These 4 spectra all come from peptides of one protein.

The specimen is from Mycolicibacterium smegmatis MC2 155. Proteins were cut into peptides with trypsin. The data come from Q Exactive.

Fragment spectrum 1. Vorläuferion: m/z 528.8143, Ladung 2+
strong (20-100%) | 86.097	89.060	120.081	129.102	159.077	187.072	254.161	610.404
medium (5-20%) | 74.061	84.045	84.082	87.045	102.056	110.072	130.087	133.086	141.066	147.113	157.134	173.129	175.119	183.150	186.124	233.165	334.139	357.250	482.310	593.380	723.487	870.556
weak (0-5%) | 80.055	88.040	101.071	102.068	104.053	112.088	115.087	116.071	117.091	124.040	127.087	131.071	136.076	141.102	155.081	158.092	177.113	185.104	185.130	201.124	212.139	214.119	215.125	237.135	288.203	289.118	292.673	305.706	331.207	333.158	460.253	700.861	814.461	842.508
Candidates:
#1 GEFIPRPIK (0.99)
Annotated peaks: 147.11: y1, 357.25: y3, 610.40: y5, 305.71: y5^2, 723.49: y6, 870.56: y7, 187.07: b2, 334.14: b3, 129.10: y1-18, 130.09: y1-17, 593.38: y5-17, 159.08: a2, 254.16: int PR, 84.05: imm E-18, 84.08: imm K-17, 86.10: imm L/I, 102.06: imm E, 112.09: imm R-17, 120.08: imm F

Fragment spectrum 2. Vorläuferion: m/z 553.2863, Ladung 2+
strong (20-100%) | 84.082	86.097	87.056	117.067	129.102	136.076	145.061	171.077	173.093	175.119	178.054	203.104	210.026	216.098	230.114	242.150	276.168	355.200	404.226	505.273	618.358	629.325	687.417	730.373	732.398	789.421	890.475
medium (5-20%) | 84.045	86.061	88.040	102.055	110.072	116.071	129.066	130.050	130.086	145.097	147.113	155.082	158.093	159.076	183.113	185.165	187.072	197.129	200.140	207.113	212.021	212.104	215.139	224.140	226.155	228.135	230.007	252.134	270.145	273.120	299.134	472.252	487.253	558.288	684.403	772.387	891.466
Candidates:
#1 SGATGNLTQTR (0.99)
Annotated peaks: 175.12: y1, 276.17: y2, 404.23: y3, 505.27: y4, 618.36: y5, 732.40: y6, 789.42: y7, 890.48: y8, 145.06: b2, 216.10: b3, 158.09: y1-17, 472.25: y9-18^2, 299.13: b4-18, 117.07: a2, 212.10: int GAT-18, 230.11: int GAT, 273.12: int TGN, 84.05: imm Q-17, 86.10: imm L/I, 87.06: imm N

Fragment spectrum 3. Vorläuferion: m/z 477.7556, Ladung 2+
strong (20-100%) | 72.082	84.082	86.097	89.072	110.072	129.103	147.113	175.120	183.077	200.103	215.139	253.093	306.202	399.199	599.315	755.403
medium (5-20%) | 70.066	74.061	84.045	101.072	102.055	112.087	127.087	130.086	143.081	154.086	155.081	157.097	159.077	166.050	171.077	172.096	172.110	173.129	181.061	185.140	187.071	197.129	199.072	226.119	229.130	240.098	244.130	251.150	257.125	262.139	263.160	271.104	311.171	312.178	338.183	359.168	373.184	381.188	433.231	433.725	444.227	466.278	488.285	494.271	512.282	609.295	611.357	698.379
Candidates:
#1 AQGVSIHDK (0.99)
Annotated peaks: 147.11: y1, 262.14: y2, 399.20: y3, 512.28: y4, 599.32: y5, 698.38: y6, 755.40: y7, 200.10: b2, 257.13: b3, 129.10: y1-18, 130.09: y1-17, 244.13: y2-18, 381.19: y3-18, 494.27: y4-18, 433.23: y8-18^2, 433.73: y8-17^2, 183.08: b2-17, 240.10: b3-17, 338.18: b4-18, 172.11: a2, 229.13: a3, 157.10: int GV, 251.15: int IH, 253.09: int HD, 72.08: imm V, 84.05: imm Q-17, 84.08: imm K-17, 86.10: imm L/I, 101.07: imm Q, 110.07: imm H

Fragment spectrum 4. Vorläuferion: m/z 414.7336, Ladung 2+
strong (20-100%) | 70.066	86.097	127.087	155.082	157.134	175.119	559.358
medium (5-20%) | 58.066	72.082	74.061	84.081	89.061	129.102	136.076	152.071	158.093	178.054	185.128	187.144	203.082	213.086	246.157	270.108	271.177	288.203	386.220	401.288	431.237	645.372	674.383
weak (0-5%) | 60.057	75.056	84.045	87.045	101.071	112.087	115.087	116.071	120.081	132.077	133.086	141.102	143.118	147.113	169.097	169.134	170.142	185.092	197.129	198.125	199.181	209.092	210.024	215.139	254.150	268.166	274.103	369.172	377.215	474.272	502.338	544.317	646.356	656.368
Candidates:
#1 GPDGTLIR (0.99)
Annotated peaks: 175.12: y1, 288.20: y2, 401.29: y3, 502.34: y4, 559.36: y5, 674.38: y6, 386.22: y7^2, 155.08: b2, 270.11: b3, 158.09: y1-17, 271.18: y2-17, 656.37: y6-18, 377.22: y7-18^2, 127.09: a2, 185.09: int PD-28, 187.14: int TL-28, 197.13: int TL-18, 213.09: int PD, 215.14: int TL, 274.10: int DGT, 70.07: imm P, 74.06: imm T, 86.10: imm L/I, 112.09: imm R-17

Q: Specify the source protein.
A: DNA-directed RNA polymerase subunit beta' (rpoC, A0QS66).

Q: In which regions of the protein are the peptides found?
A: SGATGNLTQTR (804-814), GEFIPRPIK (828-836), GPDGTLIR (904-911), AQGVSIHDK (1145-1153).

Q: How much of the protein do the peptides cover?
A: 3% of the sequence (37 out of 1317 residues).